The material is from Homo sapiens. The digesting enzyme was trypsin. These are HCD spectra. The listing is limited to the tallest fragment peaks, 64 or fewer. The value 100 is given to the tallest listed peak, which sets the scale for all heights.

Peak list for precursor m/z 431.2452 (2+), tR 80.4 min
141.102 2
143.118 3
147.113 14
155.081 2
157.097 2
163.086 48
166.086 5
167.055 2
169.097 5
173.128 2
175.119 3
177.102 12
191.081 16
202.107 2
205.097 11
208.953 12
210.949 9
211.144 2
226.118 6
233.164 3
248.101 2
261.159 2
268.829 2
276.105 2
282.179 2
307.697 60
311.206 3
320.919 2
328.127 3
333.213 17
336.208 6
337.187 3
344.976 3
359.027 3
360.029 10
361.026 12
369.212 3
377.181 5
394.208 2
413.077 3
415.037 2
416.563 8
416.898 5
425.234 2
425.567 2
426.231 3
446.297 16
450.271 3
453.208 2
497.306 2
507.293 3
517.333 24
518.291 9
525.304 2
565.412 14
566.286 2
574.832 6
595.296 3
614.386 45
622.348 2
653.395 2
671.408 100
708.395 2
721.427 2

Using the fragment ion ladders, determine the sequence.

In neutral form, the 2+ precursor at m/z 431.2452 has a mass of 860.476 Da.

In the y series, reading runs from the C-terminus and begins at water plus a proton (19.018):
y1 147.113: +128.095 = K
y3 333.213: +186.100 = perhaps S + V (order unknown)
y4 446.297: +113.084 = L/I
y5 517.333: +71.036 = A
y6 614.386: +97.053 = P
y7 671.408: +57.022 = G
End of the y ladder to MH+: 190.08 = F with the terminal +43.01

b series read N-terminus first; origin at a proton (1.007):
b1 191.081: +190.074 = F with the terminal +43.01
b2 248.101: +57.020 = G

Sequence with mass gaps: [Carbamyl]-FGPAL{186.100}K. I and L are not distinguished.

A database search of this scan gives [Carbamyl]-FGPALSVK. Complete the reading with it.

- SV: calculated 186.100, observed 186.100
The whole peptide comes to 860.476 Da, against 860.476 measured.

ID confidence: 0.99
Peak identities:
y1 +K 147.11
y3 +SV 333.21
y4 +L 446.30
y5 +A 517.33
y6 +P 614.39
y6++ 307.70
y7 +G 671.41
y7++ 336.21
b1 +[Carbamyl]-F 191.08
b2 +G 248.10
y7-H2O 653.40
a1 163.09
int PA-CO 141.10
int GP 155.08
int PA 169.10
int GPA 226.12
int PAL 282.18
int PALS 369.21